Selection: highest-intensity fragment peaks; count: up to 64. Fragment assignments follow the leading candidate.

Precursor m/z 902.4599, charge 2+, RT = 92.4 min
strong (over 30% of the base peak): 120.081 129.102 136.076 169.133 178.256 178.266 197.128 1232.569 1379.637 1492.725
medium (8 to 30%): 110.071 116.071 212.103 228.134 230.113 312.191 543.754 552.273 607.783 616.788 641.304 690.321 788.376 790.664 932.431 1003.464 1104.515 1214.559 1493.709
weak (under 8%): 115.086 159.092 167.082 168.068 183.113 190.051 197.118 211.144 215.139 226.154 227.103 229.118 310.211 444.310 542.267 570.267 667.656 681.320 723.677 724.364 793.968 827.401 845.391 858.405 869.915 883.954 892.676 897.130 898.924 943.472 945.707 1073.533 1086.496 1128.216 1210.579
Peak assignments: y1 116.07, y2 215.14, y3 312.19, b2 229.12, b5 570.27, b6 641.30, b7 788.38, b8 845.39, b9 932.43, b10 1003.46, b11 1104.52, b12 1232.57, b12(2+) 616.79, b13 1379.64, b13(2+) 690.32, b14 1492.73, y2-H2O 197.13, b11-H2O 1086.50, b11-H2O(2+) 543.75, b12-H2O 1214.56, b12-H2O(2+) 607.78, b13-H2O(2+) 681.32, int. LP 211.14, int. TQ-H2O 212.10, int. TQ 230.11, int. LPV 310.21, H immonium 110.07, F immonium 120.08
First choice: IDFGHAFGSATQFLPVP - 99%
Modifications: none
Theoretical neutral mass: 1802.8992 Da
Explained intensity: 55%
Bonds covered: 13 of 16
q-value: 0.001
Protein match: DNA-dependent protein kinase catalytic subunit (PRKDC, P78527)
Species: Homo sapiens
Order taken from the database: I1-D2, F3-H5

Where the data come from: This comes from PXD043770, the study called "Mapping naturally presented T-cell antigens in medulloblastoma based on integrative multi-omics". The specimen is from Homo sapiens. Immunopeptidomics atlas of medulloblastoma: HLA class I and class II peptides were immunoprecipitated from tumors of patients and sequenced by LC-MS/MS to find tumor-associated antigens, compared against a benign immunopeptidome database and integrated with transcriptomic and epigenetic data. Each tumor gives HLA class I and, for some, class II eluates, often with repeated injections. Undigested sample; no protease applied. These are HCD spectra acquired on Orbitrap Fusion Lumos.